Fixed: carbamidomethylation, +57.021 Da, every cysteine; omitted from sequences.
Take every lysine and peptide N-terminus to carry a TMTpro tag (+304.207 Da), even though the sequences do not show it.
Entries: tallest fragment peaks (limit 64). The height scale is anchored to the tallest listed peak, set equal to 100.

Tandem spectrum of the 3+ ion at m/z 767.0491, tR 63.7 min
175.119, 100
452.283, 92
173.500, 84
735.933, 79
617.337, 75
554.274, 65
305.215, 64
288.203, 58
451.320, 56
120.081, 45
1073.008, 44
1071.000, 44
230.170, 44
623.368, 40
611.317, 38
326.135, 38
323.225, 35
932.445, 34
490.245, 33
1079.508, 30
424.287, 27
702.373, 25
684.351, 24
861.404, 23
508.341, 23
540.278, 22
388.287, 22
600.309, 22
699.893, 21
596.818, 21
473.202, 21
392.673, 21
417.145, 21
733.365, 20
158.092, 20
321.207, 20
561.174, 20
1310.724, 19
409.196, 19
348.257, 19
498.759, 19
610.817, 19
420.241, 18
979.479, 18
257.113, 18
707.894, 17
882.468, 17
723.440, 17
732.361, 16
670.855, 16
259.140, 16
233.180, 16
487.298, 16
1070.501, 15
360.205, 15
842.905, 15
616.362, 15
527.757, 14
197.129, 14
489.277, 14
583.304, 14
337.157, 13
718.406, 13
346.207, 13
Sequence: REEMEQLFAEDQGGVTR
Estimated confidence: confident
Modifications: only the fixed ones
Elemental formula: C90[13C]7H156N26[15N]2O34S
Precursor error: +0.9 ppm
Protein: Thyroid hormone receptor interactor 11 (Trip11, A0A8I5ZKA2)
Order not fixed by the main ion series: R1-E3, M4-E5, G13-T16
Fragment matches:
| m/z | ion |
|---|---|
| 175.119 | y(1) |
| 617.337 | y(6) |
| 554.274 | b(6) 2+ |
| 305.215 | cleaved tag |
| 120.081 | imm(F) |
| 932.445 | y(9) |
| 490.245 | b(5) 2+ |
| 1079.508 | y(10) |
| 702.373 | b(3)-NH3 |
| 684.351 | b(8) 2+ |
| 861.404 | y(8) |
| 600.309 | y(6)-NH3 |
| 158.092 | y(1)-NH3 |
| 610.817 | b(7) 2+ |
| 979.479 | b(5) |
| 732.361 | y(7) |
| 259.140 | y(2)-NH3 |
| 360.205 | b(3) 2+ |
| 489.277 | y(5) |

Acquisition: The sample is from Rattus norvegicus. Recorded for this sample: material: whole brain. The protease here was trypsin. Which instrument and fragmentation? Orbitrap Fusion and HCD.